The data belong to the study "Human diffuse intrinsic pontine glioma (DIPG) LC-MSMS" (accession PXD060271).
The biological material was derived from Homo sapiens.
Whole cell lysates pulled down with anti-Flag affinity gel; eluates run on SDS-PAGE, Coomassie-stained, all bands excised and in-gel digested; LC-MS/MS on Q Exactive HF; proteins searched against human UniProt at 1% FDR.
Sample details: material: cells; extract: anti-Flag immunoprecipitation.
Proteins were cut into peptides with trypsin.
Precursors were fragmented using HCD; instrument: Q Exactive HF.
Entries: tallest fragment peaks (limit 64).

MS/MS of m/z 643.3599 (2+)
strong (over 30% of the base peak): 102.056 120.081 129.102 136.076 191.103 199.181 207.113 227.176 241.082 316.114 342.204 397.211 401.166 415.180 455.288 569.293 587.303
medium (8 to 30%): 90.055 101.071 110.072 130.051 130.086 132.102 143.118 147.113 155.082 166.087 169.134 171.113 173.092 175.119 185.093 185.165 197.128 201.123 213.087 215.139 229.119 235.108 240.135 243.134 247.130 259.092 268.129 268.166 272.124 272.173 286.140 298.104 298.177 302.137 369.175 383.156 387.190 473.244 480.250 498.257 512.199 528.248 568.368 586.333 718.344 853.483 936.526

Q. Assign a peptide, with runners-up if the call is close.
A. {"LLLDIMPGLETA": "99%"}

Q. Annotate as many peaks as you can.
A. 90.055 -> y1, 191.103 -> y2, 587.303 -> y6, 718.344 -> y7, 227.176 -> b2, 455.288 -> b4, 568.368 -> b5, 853.483 -> b8, 173.092 -> y2-H2O, 302.137 -> y3-H2O, 569.293 -> y6-H2O, 199.181 -> a2, 268.166 -> int. PGL, 342.204 -> int. LLD, 397.211 -> int. PGLE, 473.244 -> int. LDIM, 498.257 -> int. PGLET, 102.056 -> imm E

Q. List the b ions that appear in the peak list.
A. b2, b4, b5 and b8.

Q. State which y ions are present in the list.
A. y1, y2, y6 and y7.